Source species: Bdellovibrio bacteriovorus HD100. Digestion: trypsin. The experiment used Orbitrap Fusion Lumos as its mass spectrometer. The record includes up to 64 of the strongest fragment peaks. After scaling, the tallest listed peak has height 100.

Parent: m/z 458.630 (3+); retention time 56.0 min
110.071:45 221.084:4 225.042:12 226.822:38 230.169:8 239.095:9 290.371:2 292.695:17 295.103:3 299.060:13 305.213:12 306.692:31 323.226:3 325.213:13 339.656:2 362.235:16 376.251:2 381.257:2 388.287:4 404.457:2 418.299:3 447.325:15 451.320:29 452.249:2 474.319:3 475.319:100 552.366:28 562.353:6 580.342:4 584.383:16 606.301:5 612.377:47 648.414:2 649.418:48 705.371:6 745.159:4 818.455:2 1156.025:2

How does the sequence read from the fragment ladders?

Precursor neutral mass is 1372.868 Da (m/z 458.630, charge state 3+).

The y series is read from the C-terminus and starts from water plus a proton (19.018):
y1 451.320: +432.302 = K(+304.21)
y2 552.366: +101.046 = T
y3 649.418: +97.052 = P
Gap between the last y ion and the whole peptide (MH+): 724.46 = a stretch of undetermined residues

Reading from the N-terminal end, the b series starts at a proton (1.007):
b1 362.235: +361.228 = G with the terminal +304.21
b2 475.319: +113.084 = L/I
b3 612.377: +137.058 = H

b 612.377 plus y 649.418 differs from the neutral mass plus two protons by 113.09 = L/I

Matched to [TMTpro]-GLHIPTK[TMTpro], 1372.869 Da calc. Note that the steps do not separate L from I.

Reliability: very high, 98%
Ion assignments: 451.320 y1 +K[TMTpro], 552.366 y2 +T, 649.418 y3 +P, 325.213 y3^2, 362.235 b1 +[TMTpro]-G, 475.319 b2 +L, 612.377 b3 +H, 306.692 b3^2, 447.325 a2, 584.383 a3, 110.071 H immonium, 305.213 whole tag